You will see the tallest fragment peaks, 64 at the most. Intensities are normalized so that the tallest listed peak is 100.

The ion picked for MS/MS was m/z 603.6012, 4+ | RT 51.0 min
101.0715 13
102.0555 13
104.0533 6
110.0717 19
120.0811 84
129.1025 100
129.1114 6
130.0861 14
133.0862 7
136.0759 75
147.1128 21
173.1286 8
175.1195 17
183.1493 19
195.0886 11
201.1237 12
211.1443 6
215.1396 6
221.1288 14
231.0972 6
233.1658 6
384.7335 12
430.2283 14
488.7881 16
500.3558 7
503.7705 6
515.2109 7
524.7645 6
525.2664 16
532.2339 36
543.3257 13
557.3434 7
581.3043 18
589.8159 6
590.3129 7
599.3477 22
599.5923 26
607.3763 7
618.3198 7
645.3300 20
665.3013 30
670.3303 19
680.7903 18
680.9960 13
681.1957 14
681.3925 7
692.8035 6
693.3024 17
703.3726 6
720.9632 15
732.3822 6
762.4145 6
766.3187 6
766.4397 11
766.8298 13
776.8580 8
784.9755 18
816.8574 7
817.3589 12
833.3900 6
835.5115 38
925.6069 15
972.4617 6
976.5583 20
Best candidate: KSDSNPLTEILKC[Carbamidomethyl]PTKVVLLR
Probability correct: 0.90
Modifications: carbamidomethylation on C13
Calculated monoisotopic mass: 2410.3618 Da
Precursor mass error: +5.8 ppm
Share of listed intensity explained: 20%
Protein match: Splicing factor 45 (RBM17, Q96I25)
Residues: 290-310
Species: Homo sapiens
Neutral mass: 2410.376 Da
Order not fixed by the main ion series: K1-N5, P6-L7, P14-V17, V18-L20
Fragment matches: {"imm E": 102.0555, "y1": 175.1195, "y4": 500.3558, "b5-17": 515.2109, "b5": 532.2339, "y9^2+": 543.3257, "y14^3+": 557.3434, "precursor-17^4+": 599.3477, "y10^2+": 607.3763, "y13^2+": 784.9755, "y14^2+": 835.5115, "y8": 925.6069, "b9": 972.4617}

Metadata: Origin (species): Homo sapiens. Experimental condition: strain: HEK293T; medium: DMEM with 10% fetal calf serum and 2 mM glutamine; method: Q Exactive, HCD, label-free. The proteins were cleaved with trypsin. Acquired with HCD fragmentation.